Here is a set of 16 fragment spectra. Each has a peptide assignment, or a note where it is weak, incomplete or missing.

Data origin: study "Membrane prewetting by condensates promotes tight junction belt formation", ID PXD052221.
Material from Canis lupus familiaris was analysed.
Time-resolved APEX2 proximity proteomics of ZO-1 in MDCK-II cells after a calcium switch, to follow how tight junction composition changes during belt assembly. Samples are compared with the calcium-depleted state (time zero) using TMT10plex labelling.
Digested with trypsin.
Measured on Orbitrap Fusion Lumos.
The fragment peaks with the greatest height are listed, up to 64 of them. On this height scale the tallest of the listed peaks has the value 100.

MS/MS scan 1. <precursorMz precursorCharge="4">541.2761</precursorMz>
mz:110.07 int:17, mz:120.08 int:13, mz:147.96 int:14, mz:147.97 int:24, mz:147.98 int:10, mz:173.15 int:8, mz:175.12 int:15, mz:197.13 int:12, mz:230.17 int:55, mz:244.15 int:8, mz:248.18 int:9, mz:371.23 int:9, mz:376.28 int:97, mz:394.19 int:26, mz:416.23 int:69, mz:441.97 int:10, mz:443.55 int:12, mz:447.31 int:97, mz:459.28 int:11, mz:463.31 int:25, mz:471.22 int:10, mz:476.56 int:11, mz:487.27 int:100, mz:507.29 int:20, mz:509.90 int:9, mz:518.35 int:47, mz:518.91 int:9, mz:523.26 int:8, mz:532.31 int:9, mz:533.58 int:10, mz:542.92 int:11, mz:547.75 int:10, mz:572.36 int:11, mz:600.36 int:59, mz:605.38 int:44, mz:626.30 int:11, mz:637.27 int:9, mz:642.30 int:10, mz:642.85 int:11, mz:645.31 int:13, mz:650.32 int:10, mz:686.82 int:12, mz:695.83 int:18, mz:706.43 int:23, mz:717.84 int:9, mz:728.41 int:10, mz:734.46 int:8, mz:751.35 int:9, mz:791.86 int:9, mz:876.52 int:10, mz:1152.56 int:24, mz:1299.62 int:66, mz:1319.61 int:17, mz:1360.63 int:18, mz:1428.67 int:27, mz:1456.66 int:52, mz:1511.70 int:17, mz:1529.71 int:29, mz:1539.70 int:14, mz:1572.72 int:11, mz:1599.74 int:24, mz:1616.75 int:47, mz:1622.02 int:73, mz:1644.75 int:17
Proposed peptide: [+229.1629]-ADALQAGASQFETSAAK[+229.1629] + a calcium ion in place of two protons (+37.947 Da) (site open) - 0.90
Annotation: b3 (487.27), y1 (376.28), y2 (447.31), b2 (416.23), b4 (600.36), whole tag (230.17), b12 (1456.66), a14 (1616.75), y3 (518.35), y4 (605.38), a12 (1428.67), y5 (706.43), b14 (1644.75), b13-H2O (1539.70), immonium F (120.08), a3 (459.28), a4 (572.36), b5 (728.41), y12++ (717.84)

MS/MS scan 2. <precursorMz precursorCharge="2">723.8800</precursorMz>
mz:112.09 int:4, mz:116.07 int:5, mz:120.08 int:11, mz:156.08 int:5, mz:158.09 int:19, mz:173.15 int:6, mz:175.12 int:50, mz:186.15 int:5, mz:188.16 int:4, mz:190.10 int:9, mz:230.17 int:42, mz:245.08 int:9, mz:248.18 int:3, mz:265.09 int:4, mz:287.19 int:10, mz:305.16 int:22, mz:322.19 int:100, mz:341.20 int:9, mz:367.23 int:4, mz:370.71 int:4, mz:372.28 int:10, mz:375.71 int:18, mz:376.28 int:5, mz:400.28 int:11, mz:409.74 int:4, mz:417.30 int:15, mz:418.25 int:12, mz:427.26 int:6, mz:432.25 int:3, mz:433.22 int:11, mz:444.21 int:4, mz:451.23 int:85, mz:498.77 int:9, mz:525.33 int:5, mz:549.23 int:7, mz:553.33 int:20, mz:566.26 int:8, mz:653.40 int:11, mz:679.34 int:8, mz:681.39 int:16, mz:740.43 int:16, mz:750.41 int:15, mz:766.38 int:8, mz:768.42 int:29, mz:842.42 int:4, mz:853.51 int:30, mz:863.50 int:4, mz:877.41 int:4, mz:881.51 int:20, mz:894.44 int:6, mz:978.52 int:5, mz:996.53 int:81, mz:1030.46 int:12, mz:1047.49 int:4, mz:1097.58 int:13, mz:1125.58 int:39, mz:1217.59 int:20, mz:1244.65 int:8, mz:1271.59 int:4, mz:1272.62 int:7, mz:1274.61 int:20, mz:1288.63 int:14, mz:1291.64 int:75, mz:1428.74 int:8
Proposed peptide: [+229.1629]-GLH[+15.9949]QSIDEFR - 0.90
Calculated monoisotopic mass: 1445.7466 Da
Annotation: y2 (322.19), y3 (451.23), b7 (996.53), y1 (175.12), whole tag (230.17), b8 (1125.58), a6 (853.51), b5 (768.42), y2-NH3 (305.16), b6 (881.51), b3 (553.33), y1-NH3 (158.09), b5-H2O++ (375.71), a5 (740.43), b4 (681.39), b5-H2O (750.41), a8 (1097.58), y8-NH3 (1030.46), y3-H2O (433.22), immonium F (120.08), a4 (653.40), b2 (400.28), a2 (372.28), b1 (287.19), b7++ (498.77), internal DE (245.08), y6 (766.38), y5 (679.34), y4 (566.26), y4-NH3 (549.23), y7 (894.44), a3 (525.33), b7-H2O (978.52), y7-NH3 (877.41), y8 (1047.49), b6-H2O (863.50), immonium R-NH3 (112.09), b6-H2O++ (432.25)

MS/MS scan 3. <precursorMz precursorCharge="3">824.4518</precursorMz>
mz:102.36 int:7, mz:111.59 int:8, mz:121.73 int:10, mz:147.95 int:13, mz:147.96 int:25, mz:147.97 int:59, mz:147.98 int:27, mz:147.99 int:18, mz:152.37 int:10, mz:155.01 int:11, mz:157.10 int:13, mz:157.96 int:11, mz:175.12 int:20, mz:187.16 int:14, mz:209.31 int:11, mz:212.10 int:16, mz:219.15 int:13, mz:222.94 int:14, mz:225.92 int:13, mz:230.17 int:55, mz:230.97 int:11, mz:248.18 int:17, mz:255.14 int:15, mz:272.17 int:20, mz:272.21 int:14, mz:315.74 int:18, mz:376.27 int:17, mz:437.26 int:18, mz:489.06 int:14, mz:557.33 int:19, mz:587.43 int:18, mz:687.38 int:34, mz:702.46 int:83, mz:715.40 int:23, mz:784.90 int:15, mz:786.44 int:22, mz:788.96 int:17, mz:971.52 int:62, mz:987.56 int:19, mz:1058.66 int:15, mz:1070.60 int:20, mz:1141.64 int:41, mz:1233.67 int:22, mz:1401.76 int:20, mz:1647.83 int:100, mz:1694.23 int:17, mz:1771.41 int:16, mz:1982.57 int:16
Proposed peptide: [+229.1629]-K[+229.1629]N[+0.9840]GNGGPGPYVGQAGTATLPR - 0.90; alternatively [+229.1629]-K[+229.1629]NGN[+0.9840]GGPGPYVGQAGTATLPR - 0.05
Calculated monoisotopic mass: 2470.3334 Da
Annotation, assuming the first: b2 (702.46), y10 (971.52), whole tag (230.17), b8 (1141.64), y7 (715.40), y12 (1233.67), y8 (786.44), y2 (272.17), y11 (1070.60), b10 (1401.76), y1 (175.12), b6 (987.56), b1 (587.43), b4++ (437.26), internal GGP (212.10), y2-NH3 (255.14)

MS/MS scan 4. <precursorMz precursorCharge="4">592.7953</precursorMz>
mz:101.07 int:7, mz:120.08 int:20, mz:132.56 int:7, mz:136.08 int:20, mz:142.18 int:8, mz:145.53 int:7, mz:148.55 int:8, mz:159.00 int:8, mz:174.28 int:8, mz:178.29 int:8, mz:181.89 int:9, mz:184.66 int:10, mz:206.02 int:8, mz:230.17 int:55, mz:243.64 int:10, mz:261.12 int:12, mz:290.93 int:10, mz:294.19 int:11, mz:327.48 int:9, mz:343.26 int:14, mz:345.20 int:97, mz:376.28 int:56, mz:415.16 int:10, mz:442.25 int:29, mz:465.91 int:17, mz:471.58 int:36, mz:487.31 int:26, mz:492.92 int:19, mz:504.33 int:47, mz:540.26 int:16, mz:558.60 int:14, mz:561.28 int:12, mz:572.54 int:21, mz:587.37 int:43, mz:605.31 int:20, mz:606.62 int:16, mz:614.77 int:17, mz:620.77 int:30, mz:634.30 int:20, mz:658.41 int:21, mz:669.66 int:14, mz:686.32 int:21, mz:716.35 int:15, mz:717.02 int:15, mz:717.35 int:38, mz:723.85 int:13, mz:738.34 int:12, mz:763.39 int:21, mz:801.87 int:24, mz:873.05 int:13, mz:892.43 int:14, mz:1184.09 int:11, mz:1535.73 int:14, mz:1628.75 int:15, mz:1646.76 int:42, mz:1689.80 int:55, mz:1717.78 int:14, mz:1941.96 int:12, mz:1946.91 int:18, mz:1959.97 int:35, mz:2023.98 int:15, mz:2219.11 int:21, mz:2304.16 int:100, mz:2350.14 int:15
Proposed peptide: [+229.1629]-DPYTGEQISLFQAM[+15.9949]QK[+229.1629] and a calcium ion in place of two protons (+37.947 Da), position not fixed by the fragments - 0.90
Annotation: b1 (345.20), y1 (376.28), a13 (1689.80), whole tag (230.17), y2 (504.33), y3-CH4SO (587.37), b12 (1646.76), y15-CH4SO (1959.97), b2 (442.25), y2-NH3 (487.31), y4-CH4SO (658.41), b5 (763.39), immonium Y (136.08), immonium F (120.08), b3 (605.31), y15 (2023.98), b12-H2O (1628.75), b13 (1717.78), immonium Q (101.07)

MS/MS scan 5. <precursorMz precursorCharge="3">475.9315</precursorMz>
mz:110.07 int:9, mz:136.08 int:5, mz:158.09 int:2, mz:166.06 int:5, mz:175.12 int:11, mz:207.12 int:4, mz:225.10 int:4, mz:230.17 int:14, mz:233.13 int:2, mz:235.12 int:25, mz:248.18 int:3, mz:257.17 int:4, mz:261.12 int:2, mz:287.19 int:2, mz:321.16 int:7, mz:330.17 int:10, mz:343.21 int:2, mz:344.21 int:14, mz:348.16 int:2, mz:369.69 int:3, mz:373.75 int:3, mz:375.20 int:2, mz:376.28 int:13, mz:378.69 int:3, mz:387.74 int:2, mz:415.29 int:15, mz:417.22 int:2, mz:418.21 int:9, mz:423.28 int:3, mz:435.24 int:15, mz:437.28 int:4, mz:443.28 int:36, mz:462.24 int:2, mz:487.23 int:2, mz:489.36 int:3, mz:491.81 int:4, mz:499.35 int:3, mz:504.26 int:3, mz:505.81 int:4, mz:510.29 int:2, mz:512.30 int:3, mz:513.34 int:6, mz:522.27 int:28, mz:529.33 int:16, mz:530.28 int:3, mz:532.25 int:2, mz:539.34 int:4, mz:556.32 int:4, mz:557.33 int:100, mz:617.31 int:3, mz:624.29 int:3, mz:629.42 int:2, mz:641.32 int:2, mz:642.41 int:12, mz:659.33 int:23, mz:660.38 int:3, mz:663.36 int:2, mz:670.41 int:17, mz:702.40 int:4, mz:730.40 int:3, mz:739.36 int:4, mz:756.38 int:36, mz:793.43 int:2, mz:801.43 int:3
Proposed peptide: [+229.1629]-GGVNIPHSPYR - 0.99
Calculated monoisotopic mass: 1424.7727 Da
Annotation: b4 (557.33), y6 (756.38), b3 (443.28), y4 (522.27), internal PH (235.12), y5 (659.33), b5 (670.41), a4 (529.33), y3 (435.24), a3 (415.29), whole tag (230.17), b2 (344.21), a5 (642.41), y1 (175.12), y5++ (330.17), immonium H (110.07), y3-NH3 (418.21), y2-NH3 (321.16), immonium Y (136.08), internal HS (225.10), internal PH-CO (207.12), y6-NH3 (739.36), y4-H2O (504.26), y6-H2O++ (369.69), y6++ (378.69), internal PY-CO (233.13), y3-H2O (417.22), internal PY (261.12), y5-H2O (641.32), y1-NH3 (158.09), b1 (287.19), internal SPY (348.16)

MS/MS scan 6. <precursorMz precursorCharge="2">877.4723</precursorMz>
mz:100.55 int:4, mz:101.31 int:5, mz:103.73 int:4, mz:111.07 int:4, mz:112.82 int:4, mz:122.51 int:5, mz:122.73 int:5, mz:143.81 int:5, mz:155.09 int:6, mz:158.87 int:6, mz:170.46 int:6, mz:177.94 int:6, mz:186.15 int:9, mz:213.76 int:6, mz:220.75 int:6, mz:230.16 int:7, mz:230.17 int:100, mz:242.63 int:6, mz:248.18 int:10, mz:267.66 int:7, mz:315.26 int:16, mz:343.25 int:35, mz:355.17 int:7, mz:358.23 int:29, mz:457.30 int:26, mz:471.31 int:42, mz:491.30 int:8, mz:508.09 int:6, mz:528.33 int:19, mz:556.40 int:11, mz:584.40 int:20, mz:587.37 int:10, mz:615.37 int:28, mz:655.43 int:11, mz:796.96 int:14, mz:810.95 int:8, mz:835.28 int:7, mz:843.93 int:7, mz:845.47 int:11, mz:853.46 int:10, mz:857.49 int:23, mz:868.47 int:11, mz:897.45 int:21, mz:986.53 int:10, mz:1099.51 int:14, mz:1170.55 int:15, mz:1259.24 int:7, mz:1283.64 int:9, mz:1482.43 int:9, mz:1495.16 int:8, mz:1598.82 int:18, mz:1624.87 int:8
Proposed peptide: [+229.1629]-LQIASDENYK[+229.1629]D - 0.99
Calculated monoisotopic mass: 1752.9300 Da
Annotation: whole tag (230.17), b2 (471.31), b1 (343.25), b6 (857.49), y5 (897.45), b3 (584.40), a1 (315.26), y8 (1170.55), y7 (1099.51), a3 (556.40), b4 (655.43), precursor-H2O++ (868.47), b7 (986.53), y9 (1283.64), y2 (491.30), b10++ (810.95)

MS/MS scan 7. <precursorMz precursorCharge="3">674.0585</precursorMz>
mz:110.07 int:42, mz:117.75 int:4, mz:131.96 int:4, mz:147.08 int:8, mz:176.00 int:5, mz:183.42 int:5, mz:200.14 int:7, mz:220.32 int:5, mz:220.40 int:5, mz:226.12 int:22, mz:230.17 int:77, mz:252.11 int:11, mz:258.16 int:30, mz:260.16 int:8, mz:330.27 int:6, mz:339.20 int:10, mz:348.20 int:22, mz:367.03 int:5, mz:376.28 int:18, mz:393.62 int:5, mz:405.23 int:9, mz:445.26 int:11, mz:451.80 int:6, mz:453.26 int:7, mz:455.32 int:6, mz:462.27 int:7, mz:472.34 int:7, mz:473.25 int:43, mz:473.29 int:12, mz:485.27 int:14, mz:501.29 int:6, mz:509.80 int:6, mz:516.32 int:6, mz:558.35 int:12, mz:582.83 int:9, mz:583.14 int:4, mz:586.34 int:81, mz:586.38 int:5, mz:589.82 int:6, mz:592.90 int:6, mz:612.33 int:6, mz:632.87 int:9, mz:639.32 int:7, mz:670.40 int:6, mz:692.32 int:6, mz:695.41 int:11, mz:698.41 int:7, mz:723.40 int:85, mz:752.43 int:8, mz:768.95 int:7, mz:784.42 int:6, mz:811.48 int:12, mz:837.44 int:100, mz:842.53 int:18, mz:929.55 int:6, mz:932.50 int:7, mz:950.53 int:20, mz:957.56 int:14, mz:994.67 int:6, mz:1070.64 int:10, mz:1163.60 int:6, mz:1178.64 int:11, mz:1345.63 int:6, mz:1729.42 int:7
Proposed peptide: [+229.1629]-NELHNLLDK[+229.1629]PQLQ - 0.99
Calculated monoisotopic mass: 2019.1519 Da
Annotation: b5 (837.44), b4 (723.40), b3 (586.34), whole tag (230.17), b2 (473.25), immonium H (110.07), internal PQ (226.12), b6 (950.53), y5 (842.53), y6 (957.56), y4 (485.27), a3 (558.35), internal DK[+229.1629] (473.29), a4 (695.41), b8 (1178.64), internal HN (252.11), a2 (445.26), internal PQL (339.20), y7 (1070.64), y2 (260.16), y1 (147.08), internal DK[+229.1629]PQ (698.41), internal K[+229.1629]P (455.32), b8++ (589.82)

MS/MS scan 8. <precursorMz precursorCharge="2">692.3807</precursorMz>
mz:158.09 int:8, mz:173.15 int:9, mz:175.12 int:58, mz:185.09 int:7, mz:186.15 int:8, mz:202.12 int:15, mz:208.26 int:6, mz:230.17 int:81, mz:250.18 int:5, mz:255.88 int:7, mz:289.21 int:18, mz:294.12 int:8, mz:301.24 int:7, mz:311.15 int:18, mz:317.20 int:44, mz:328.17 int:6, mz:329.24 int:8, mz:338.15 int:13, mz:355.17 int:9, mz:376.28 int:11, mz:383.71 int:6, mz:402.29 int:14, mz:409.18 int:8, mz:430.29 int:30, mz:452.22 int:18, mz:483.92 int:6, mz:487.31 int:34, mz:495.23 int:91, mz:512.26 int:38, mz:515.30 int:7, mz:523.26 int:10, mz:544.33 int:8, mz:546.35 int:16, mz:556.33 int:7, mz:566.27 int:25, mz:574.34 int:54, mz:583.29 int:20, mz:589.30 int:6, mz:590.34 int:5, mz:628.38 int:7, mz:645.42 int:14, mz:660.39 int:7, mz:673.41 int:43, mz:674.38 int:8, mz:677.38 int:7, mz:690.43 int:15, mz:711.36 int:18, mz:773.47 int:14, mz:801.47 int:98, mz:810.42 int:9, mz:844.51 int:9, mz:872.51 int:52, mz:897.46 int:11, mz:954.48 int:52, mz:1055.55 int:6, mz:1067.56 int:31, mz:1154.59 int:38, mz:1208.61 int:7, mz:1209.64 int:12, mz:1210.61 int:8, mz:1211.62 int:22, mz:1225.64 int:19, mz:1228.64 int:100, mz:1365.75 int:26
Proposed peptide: [+229.1629]-SLGSVQAPSH[+15.9949]R - 0.75; alternatively something unlisted - 0.25
Annotation: b6 (801.47), y4-NH3 (495.23), whole tag (230.17), y1 (175.12), b4 (574.34), b7 (872.51), y9 (954.48), b1 (317.20), b5 (673.41), y4 (512.26), b3 (487.31), y10 (1067.56), b2 (430.29), y5-NH3 (566.27), y5 (583.29), a1 (289.21), y6 (711.36), y2-NH3 (311.15), a4 (546.35), a2 (402.29), a6 (773.47), a5 (645.42), internal PSH[+15.9949] (338.15), b10 (1209.64), y8 (897.46), a7 (844.51), y7 (810.42), y1-NH3 (158.09), internal APSH[+15.9949] (409.18), b4-H2O (556.33), internal PS (185.09), y2 (328.17)

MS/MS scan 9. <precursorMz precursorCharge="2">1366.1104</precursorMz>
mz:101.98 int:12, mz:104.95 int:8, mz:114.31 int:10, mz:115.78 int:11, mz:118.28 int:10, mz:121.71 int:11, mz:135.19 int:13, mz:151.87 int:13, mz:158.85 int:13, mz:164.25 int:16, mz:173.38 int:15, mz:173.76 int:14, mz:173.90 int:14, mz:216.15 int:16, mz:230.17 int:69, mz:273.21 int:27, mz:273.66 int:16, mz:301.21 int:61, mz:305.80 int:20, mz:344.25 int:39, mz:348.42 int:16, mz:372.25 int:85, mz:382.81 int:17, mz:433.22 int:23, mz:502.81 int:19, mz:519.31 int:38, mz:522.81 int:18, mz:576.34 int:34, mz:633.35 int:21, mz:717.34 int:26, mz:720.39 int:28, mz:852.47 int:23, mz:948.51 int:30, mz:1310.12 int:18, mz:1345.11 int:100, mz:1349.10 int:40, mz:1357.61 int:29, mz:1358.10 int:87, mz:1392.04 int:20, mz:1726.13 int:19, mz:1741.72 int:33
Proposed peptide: [+229.1629]-AAFGGSGGRGSSSGGGYSSGSSSYGSGGR with an M+1 precursor - 0.90
Calculated monoisotopic mass: 2729.2229 Da
Annotation: b2 (372.25), whole tag (230.17), b1 (301.21), a2 (344.25), b3 (519.31), b4 (576.34), b6 (720.39), a1 (273.21), y5 (433.22)

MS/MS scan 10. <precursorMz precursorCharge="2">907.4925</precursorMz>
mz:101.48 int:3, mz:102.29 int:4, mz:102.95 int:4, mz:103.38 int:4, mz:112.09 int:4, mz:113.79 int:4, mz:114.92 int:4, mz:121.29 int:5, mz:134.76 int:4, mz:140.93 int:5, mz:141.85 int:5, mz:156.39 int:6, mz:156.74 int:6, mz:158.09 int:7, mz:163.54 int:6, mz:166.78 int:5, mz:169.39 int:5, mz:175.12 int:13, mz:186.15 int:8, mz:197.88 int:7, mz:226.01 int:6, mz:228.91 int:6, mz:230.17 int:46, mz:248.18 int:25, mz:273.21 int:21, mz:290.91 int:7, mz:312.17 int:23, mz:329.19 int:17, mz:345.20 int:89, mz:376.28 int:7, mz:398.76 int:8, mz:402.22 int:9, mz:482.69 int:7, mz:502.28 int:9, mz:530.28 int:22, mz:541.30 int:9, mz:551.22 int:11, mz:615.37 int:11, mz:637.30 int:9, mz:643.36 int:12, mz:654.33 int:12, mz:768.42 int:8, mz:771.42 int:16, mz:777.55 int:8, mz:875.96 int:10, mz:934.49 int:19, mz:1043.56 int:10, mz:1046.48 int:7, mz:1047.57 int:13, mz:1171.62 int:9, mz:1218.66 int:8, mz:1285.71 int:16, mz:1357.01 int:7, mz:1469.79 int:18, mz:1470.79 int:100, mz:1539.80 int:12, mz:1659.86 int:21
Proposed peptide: [+229.1629]-N[+0.9840]GQIQYIIGGPNPGR - 0.99
Calculated monoisotopic mass: 1812.9685 Da
Annotation: b1 (345.20), whole tag (230.17), y3-NH3 (312.17), b3 (530.28), b6 (934.49), y14 (1469.79), y3 (329.19), b5 (771.42), b7 (1047.57), y1 (175.12), b4 (643.36), y7 (654.33), a4 (615.37), y10 (1043.56), b2 (402.22), y7-NH3 (637.30), y11 (1171.62), a3 (502.28), y1-NH3 (158.09), immonium R-NH3 (112.09)

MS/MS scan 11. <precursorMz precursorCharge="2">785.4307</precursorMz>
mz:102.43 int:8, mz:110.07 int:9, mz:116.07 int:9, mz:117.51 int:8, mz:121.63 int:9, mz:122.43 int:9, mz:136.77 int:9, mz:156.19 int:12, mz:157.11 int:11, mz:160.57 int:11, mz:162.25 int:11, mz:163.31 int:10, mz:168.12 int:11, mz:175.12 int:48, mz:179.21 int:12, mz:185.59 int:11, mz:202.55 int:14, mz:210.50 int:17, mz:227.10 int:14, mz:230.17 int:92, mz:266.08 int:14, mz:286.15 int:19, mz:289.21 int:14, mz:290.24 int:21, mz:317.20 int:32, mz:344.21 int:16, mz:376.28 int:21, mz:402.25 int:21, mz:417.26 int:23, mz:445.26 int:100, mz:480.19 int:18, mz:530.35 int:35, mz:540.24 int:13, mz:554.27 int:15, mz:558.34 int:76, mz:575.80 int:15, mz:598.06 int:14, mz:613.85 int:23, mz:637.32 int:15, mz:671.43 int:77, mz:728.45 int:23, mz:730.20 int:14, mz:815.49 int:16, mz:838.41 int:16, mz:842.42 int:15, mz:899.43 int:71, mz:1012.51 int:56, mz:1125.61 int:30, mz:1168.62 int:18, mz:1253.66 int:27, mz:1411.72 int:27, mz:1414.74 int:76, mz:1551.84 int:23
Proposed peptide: [+229.1629]-SQLLGSAH[+15.9949]EVQR - 0.70; alternatively something unlisted - 0.30
Annotation: b2 (445.26), whole tag (230.17), b4 (671.43), b3 (558.34), y8 (899.43), y9 (1012.51), y1 (175.12), a3 (530.35), b1 (317.20), y10 (1125.61), y11 (1253.66), a2 (417.26), b5 (728.45), y3 (402.25), y2-NH3 (286.15), b9 (1168.62), b9-H2O++ (575.80), a1 (289.21), y1-H2O (157.11), immonium H (110.07)

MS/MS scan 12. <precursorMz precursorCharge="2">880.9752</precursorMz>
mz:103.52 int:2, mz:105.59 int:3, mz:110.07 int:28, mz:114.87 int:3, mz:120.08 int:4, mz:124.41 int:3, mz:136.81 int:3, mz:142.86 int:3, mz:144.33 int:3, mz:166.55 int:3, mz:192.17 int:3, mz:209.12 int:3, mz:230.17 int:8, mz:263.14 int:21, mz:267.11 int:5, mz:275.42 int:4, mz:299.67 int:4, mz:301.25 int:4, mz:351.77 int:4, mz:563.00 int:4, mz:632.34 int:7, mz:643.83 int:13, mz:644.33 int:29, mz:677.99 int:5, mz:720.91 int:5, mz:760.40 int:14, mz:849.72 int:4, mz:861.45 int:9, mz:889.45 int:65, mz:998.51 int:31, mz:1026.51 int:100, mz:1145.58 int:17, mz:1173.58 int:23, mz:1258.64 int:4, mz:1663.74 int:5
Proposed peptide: [+229.1629]-VSSEQEHFLIVPF - 0.99
Calculated monoisotopic mass: 1759.9348 Da
Annotation: b7 (1026.51), b6 (889.45), a7 (998.51), immonium H (110.07), b8 (1173.58), y2 (263.14), a8 (1145.58), b5 (760.40), b9++ (643.83), a6 (861.45), whole tag (230.17), b4 (632.34), internal EH (267.11), a1 (301.25), immonium F (120.08), y10 (1258.64)

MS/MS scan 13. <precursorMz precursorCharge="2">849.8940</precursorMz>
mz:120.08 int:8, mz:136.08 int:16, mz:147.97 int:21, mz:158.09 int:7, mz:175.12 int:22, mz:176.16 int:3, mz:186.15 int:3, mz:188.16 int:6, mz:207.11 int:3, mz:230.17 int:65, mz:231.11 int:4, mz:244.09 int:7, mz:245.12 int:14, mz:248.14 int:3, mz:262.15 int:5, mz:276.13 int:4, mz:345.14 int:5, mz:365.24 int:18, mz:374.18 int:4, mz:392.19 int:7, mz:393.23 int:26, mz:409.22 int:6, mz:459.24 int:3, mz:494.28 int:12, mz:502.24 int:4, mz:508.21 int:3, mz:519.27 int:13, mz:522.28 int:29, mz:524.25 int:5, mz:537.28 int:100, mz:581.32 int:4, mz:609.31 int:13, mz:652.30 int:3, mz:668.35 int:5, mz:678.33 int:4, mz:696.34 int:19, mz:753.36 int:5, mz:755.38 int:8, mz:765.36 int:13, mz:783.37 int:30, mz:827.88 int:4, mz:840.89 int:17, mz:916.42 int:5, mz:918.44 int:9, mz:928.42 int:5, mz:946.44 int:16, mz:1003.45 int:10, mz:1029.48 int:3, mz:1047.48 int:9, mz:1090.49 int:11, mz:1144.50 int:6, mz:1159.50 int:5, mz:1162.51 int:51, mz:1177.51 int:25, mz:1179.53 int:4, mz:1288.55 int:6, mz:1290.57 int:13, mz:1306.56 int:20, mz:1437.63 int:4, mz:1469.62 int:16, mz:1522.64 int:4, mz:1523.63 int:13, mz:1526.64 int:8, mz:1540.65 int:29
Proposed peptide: unknown

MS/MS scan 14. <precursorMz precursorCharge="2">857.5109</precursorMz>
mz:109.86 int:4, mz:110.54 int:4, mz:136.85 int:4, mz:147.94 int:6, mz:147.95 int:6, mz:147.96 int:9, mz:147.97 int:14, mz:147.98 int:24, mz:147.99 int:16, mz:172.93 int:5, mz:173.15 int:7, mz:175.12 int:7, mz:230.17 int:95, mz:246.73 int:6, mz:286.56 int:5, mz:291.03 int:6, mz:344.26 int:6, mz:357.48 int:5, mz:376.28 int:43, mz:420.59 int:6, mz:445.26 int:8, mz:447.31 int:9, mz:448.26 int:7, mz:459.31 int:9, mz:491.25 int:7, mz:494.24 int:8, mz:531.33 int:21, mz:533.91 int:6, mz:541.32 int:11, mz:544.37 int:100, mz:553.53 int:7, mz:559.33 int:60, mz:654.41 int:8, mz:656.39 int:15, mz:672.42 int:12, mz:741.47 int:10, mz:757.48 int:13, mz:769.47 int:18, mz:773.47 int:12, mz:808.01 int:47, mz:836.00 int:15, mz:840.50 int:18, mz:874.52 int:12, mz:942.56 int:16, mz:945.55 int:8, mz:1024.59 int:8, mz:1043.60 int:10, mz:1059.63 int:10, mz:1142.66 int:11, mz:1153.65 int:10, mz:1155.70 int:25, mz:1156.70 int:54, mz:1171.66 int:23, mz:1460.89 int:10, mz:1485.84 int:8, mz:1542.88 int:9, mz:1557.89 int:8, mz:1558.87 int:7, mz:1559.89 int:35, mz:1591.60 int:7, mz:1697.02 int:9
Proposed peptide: [+229.1629]-TK[+100.0160]PLATTQPAK[+229.1629] - 0.90
Calculated monoisotopic mass: 1713.0078 Da
Annotation: y3 (544.37), whole tag (230.17), b2 (559.33), y1 (376.28), y9 (1155.70), a2 (531.33), b4 (769.47), b5 (840.50), y4 (672.42), y5 (773.47), y6 (874.52), b2-H2O (541.32), a4 (741.47), y2 (447.31), y4-H2O (654.41), y7 (945.55), b7-H2O (1024.59)

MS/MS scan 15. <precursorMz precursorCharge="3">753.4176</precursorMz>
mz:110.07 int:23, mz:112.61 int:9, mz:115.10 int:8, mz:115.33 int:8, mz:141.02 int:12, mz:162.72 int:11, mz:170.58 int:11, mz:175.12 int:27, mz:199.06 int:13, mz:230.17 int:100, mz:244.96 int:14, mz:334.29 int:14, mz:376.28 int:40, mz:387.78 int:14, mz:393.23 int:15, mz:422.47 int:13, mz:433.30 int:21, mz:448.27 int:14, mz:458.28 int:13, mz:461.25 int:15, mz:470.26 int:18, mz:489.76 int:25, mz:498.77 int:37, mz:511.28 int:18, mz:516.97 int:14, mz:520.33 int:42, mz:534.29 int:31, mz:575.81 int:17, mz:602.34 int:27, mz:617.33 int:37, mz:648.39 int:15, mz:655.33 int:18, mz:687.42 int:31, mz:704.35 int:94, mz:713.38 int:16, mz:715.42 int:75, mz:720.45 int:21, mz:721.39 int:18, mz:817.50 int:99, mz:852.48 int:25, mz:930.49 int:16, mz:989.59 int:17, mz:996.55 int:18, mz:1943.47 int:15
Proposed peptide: [+229.1629]-LDSGIHSGATTTAPSLSGK[+229.1629] - 0.99
Calculated monoisotopic mass: 2257.2320 Da
Annotation: whole tag (230.17), y6 (817.50), b5 (715.42), y3 (520.33), y1 (376.28), b8++ (498.77), a5 (687.42), b9++ (534.29), b4 (602.34), b8-H2O++ (489.76), b6 (852.48), immonium H (110.07), y5 (720.45), y2 (433.30), b7++ (470.26), b10-H2O++ (575.81), b7-H2O++ (461.25), b2 (458.28)

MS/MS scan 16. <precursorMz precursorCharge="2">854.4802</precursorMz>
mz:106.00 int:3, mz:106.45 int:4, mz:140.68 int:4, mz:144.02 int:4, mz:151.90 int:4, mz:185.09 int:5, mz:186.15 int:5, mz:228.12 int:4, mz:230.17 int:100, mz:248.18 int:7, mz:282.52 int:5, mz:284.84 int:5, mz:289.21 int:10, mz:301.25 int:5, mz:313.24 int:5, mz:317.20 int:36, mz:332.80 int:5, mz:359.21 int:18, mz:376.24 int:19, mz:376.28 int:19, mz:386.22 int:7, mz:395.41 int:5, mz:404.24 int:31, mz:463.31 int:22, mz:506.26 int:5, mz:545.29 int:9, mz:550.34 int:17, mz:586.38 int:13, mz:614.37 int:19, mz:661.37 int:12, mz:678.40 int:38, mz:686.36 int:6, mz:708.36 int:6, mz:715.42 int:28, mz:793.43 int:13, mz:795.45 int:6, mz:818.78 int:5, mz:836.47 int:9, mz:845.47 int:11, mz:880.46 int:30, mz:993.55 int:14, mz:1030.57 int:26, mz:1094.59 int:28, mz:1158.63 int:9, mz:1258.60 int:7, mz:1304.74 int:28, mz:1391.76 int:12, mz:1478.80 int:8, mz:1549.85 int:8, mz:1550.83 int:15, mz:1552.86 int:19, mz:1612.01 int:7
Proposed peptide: [+229.1629]-SSPLTLSDQSSK[+229.1629] - 0.99
Calculated monoisotopic mass: 1706.9456 Da
Annotation: whole tag (230.17), y4 (678.40), b1 (317.20), b2 (404.24), y6 (880.46), y10 (1304.74), b5 (715.42), y8 (1094.59), b8 (1030.57), y2 (463.31), b4 (614.37), a2 (376.24), y1 (376.28), y3 (550.34), y7 (993.55), y5 (793.43), a4 (586.38), y4-NH3 (661.37), y11 (1391.76), precursor-H2O++ (845.47), a1 (289.21), b9 (1158.63), b2-H2O (386.22)